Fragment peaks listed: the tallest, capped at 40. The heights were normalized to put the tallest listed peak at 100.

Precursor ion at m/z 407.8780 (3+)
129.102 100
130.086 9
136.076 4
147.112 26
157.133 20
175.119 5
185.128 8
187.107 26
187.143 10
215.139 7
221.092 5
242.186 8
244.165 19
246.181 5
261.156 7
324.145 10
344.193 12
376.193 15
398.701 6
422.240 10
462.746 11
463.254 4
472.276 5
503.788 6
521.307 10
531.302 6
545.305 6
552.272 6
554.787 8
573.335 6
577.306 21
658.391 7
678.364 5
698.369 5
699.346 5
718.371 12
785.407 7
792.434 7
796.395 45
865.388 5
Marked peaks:
y1-H2O: 129.102
y1-NH3: 130.086
y1: 147.112
y2: 244.165
y4: 472.276
y6: 698.369
y7: 785.407
b7: 865.388
Top hit: LWHSPEDIPK, probability 0.99
Chemical formula: C57H84N14O16 | Bond coverage: 6 of 9 | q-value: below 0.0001 | Order not fixed by the main ion series: L1-H3, P5-E6

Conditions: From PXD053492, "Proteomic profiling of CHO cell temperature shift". Sample species: Cricetulus griseus. Conditions of this sample: strain: CHO-K1 (monoclonal antibody producing); material: cells; medium: SFM-II; treatment: 37 °C (no shift). The digest was prepared with trypsin. Instrument: Orbitrap Eclipse, HCD.